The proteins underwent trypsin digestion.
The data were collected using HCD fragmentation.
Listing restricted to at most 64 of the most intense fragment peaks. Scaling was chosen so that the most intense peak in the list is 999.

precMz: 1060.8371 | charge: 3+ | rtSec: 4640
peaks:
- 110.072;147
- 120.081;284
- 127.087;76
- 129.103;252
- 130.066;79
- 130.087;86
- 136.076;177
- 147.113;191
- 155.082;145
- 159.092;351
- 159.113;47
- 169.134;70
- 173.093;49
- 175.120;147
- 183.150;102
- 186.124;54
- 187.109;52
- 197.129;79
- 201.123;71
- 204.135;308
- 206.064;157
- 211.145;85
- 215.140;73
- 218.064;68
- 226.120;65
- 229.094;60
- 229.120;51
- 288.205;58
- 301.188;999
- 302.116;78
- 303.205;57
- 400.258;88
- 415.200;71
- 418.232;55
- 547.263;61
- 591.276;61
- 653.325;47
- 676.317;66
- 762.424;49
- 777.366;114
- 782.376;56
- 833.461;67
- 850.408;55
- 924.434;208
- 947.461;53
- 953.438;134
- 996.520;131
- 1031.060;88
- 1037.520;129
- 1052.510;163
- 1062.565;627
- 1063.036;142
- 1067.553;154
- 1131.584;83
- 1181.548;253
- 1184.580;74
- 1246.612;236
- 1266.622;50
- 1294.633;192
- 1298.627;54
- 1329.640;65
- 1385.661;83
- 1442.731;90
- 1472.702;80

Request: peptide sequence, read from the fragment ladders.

Given a precursor m/z of 1060.8371 and a charge of 3+, the neutral mass equals 3179.489 Da.

Reading from the C-terminal end, the y series starts at water plus a proton (19.018):
y1 147.113: +128.095 = K
y2 204.135: +57.022 = G
y3 303.205: +99.070 = V
y4 418.232: +115.027 = D
y6 676.317: +258.085 = maybe E + E
y7 777.366: +101.049 = T
y8 924.434: +147.068 = F
y9 1037.520: +113.086 = L/I
y10 1184.580: +147.060 = F
y11 1298.627: +114.047 = N
y12 1385.661: +87.034 = S
y13 1472.702: +87.041 = S
From the last y ion to the whole peptide (MH+): 1707.79 = residues not identified by this step

Beginning at a proton (1.007), read the b ions from the N-terminus:
b2 187.109: +186.102 = possibly S + V (order not shown)
b? 653.325: +466.216 = residues not identified by this step
b? 782.376: +129.051 = E
b? 953.438: +171.062 = possibly G + N (order not shown)
b? 1052.510: +99.072 = V
b? 1181.548: +129.038 = E
b? 1294.633: +113.085 = L/I

From b 1294.633, y 1472.702 and the neutral mass: 414.17 = residues not identified by this step

Putting the steps together: (186.102 Da)(466.216 Da)E(171.062 Da)VEL(414.17 Da)SSNFLFT(258.085 Da)DVGK. This is not a full sequence. L = Leu or Ile.

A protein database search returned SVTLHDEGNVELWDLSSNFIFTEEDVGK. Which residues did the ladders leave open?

Gap 186.102 -> SV (186.100)
Gap 466.216 -> TLHD (466.218)
Gap 171.062 -> GN (171.064)
Gap 414.17 -> WDL (414.190)
Gap 258.085 -> EE (258.085)
Its calculated mass is 3179.494 Da, and the precursor gives 3179.489.

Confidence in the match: secure
Annotated peaks:
imm. H	110.072
imm. F	120.081
y_1-H2O	129.103
y_1-NH3	130.087
y_1	147.113
imm. W	159.092
a_2	159.113
y_2-H2O	186.124
b_2	187.109
y_2	204.135
y_3	303.205
int LWD	415.200
y_4	418.232
b_11^2+	591.276
b_6	653.325
y_6	676.317
y_7	777.366
b_7	782.376
y_8	924.434
b_9	953.438
y_9	1037.520
b_10	1052.510
b_11	1181.548
y_10	1184.580
b_12	1294.633
y_11	1298.627
y_12	1385.661
y_13	1472.702